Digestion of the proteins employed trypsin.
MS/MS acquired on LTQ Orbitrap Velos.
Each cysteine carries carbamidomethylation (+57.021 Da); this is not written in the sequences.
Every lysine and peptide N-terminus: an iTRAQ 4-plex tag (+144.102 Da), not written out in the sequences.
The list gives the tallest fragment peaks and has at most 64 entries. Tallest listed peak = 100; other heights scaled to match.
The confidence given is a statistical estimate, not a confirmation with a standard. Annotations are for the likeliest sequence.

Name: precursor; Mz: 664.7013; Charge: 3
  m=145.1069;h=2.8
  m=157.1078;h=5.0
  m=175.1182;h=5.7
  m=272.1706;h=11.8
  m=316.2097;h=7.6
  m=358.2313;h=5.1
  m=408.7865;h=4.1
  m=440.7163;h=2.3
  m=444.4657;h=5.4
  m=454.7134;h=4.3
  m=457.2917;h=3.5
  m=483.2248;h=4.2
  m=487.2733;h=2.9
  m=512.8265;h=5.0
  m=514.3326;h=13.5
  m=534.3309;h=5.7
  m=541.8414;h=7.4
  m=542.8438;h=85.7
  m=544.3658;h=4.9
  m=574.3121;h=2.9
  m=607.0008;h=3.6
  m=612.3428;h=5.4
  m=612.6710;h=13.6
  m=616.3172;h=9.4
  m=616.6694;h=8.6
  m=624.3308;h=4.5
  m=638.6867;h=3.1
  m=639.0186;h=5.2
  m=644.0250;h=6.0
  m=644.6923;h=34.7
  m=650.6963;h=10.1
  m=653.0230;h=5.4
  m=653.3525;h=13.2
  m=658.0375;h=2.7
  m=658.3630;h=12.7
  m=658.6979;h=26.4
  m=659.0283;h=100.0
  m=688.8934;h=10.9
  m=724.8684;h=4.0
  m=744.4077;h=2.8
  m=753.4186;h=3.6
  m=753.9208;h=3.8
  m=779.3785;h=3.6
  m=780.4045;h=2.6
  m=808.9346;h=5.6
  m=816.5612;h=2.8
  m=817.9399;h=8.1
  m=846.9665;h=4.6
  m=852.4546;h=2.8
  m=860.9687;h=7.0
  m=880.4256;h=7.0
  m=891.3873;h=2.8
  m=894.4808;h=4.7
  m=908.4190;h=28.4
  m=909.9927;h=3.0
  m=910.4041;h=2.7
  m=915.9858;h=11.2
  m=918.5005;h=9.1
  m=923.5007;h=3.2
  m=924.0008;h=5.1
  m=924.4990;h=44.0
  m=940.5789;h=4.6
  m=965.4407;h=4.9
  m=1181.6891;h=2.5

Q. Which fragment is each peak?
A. 175.1182: y1 +R, 272.1706: y2 +P, 544.3658: y3 +K, 816.5612: y4 +K, 408.7865: y4(2+), 514.3326: y6(2+) +PN, 542.8438: y7(2+) +G, 688.8934: y9(2+) +YE, 753.4186: y10(2+) +E, 817.9399: y11(2+) +E, 358.2313: b2 +GR, 487.2733: b3 +E, 616.3172: b4 +E, 779.3785: b5 +Y, 908.4190: b6 +E, 454.7134: b6(2+), 965.4407: b7 +G, 483.2248: b7(2+), 724.8684: b10(2+) +PNK, 860.9687: b11(2+) +K, 157.1078: y1-18, 457.2917: y5-17(2+), 534.3309: y7-17(2+), 744.4077: y10-18(2+), 808.9346: y11-18(2+), 891.3873: b6-17, 852.4546: b11-17(2+), 880.4256: a6, 658.6979: parent-18(3+), 659.0283: parent-17(3+), 753.9208: y10(2+) iso1

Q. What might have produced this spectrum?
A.
1. GREEYEGPNKKPR [99%]

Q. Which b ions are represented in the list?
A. b2, b3, b4, b5, b6, b7, b10 and b11.

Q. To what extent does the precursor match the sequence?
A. m/z (calc) = 664.7044; error = -4.7 ppm.

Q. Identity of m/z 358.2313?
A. m/z 358.2313, ion b2, the first 2 residues (GR), charge 1+.

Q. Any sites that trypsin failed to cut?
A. Missed sites: 2, after R2 and K10.